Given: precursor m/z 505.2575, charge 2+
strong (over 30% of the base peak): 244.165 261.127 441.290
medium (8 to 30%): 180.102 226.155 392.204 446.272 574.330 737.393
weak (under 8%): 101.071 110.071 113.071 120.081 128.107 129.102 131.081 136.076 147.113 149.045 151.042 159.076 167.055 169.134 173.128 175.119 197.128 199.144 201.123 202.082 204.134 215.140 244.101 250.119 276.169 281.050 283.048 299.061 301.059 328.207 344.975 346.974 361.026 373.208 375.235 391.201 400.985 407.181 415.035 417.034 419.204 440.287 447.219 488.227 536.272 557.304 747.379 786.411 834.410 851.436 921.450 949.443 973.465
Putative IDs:
- ASNYQAVTR - 0.99
Mods: none; Chemical formula: C42H68N14O15; Intensity explained: 16%; Bonds covered: 7 of 8; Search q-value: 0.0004; Precursor neutral mass: 1008.500 Da; Residues whose order the peaks leave open: A1-S2
Annotated peaks: 175.119 is y1; 276.169 is y2; 375.235 is y3; 446.272 is y4; 574.330 is y5; 737.393 is y6; 851.436 is y7; 159.076 is b2; 557.304 is y5-NH3; 834.410 is y7-NH3; 921.450 is y8-NH3; 131.081 is a2; 101.071 is immonium Q; 136.076 is immonium Y

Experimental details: Origin (species): Nicotiana benthamiana. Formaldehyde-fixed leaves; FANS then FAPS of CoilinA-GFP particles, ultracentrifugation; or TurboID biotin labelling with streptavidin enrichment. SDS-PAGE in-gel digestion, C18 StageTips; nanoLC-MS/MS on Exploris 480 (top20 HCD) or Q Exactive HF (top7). Conditions of this sample: material: leaf nuclear fractions and isolated Cajal bodies; extract: fluorescence-activated sorted nuclei and particles, crosslink reversed; method: label-free, Orbitrap Exploris 480, top20 HCD; pooled peak list. The proteins had been digested by trypsin. The software merged each recognised isotope cluster into one peak at charge 1.